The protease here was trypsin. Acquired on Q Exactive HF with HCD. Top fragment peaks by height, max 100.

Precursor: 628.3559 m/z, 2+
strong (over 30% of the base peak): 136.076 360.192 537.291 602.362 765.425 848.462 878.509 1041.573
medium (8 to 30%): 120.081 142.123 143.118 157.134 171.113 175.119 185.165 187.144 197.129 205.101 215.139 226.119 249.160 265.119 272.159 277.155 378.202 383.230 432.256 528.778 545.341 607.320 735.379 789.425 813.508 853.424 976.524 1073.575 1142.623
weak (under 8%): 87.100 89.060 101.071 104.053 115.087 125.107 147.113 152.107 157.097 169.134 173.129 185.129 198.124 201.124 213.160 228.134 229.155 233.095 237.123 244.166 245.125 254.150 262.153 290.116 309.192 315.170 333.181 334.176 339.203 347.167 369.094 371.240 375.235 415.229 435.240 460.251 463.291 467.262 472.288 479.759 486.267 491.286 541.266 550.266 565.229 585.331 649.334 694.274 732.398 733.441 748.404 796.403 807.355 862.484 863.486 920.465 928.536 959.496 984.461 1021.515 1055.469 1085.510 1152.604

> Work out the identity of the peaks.
y7 = 765.43, imm. Y = 136.08, y6 = 602.36, b3-H2O = 360.19, y8 = 878.51, y9 = 1041.57, YL-CO internal = 249.16, y4 = 432.26, a2 = 187.14, b2 = 215.14, b3 = 378.20, y1 = 175.12, GI-CO internal = 143.12, YL internal = 277.16, b2-H2O = 197.13, TY internal = 265.12, y10 = 1142.62, GI internal = 171.11, y5 = 545.34, TY-CO internal = 237.12, LS-CO internal = 173.13, b4 = 491.29, y6-NH3 = 585.33, a4 = 463.29, y2 = 262.15, LS internal = 201.12, y3 = 375.24, LYG internal = 334.18, GIG internal = 228.13, y2-NH3 = 245.13, y7-NH3 = 748.40, y4-NH3 = 415.23, TYLY internal = 541.27

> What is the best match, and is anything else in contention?
LTYLYGIGLSR, 99%

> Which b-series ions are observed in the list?
b2, b3 and b4.

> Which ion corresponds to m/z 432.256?
What appears at m/z 432.256 is y4, namely the last 4 residues (GLSR), charge 1+.

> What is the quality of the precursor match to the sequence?
The mass error is 0.0 ppm, as the calculated m/z is 628.3559.

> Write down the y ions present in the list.
y1, y2, y3, y4, y5, y6, y7, y8, y9 and y10.